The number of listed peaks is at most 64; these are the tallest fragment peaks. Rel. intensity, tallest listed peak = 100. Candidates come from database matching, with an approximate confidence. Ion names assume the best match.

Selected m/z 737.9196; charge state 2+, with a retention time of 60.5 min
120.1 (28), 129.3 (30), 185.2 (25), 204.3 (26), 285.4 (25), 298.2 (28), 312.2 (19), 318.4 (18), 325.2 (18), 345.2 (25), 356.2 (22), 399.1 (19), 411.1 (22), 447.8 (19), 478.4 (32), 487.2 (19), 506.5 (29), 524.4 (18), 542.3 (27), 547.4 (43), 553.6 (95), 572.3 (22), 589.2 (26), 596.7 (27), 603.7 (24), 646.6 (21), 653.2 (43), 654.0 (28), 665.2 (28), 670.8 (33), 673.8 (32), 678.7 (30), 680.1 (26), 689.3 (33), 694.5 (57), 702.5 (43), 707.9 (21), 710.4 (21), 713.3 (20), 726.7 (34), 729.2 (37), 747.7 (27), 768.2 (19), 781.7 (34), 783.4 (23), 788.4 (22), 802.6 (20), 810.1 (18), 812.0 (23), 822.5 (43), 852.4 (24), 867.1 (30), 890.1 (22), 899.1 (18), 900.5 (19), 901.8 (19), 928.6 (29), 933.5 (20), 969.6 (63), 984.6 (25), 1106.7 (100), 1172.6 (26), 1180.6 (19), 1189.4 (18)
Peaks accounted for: 547.4 = y4, 694.5 = y5, 822.5 = y6, 969.6 = y7, 1106.7 = y8, 702.5 = y11++, 185.2 = b2, 298.2 = b3, 506.5 = b5, 653.2 = b6, 781.7 = b7, 928.6 = b8, 1172.6 = b10, 478.4 = a5, 729.2 = precursor-H2O++, 120.1 = immonium F
Best match: ALLAHFKFPFRQ
Estimated confidence: 0.99
Elemental formula: C73H107N19O14
Calculated monoisotopic mass: 1473.8245 Da
Cleavages seen: 9 of 11
Precursor neutral mass: 1473.825 Da
Order not shown by the fragments: P9-F10, R11-Q12

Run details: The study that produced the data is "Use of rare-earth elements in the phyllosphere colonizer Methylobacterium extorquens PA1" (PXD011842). The sample was prepared from Methylorubrum extorquens PA1. The sample: strain: PA1; material: bacterial cells. Protease: trypsin. MS2 spectra: HCD, acquired on Orbitrap Fusion. Fragment masses are of low resolution, good to about 0.5 m/z.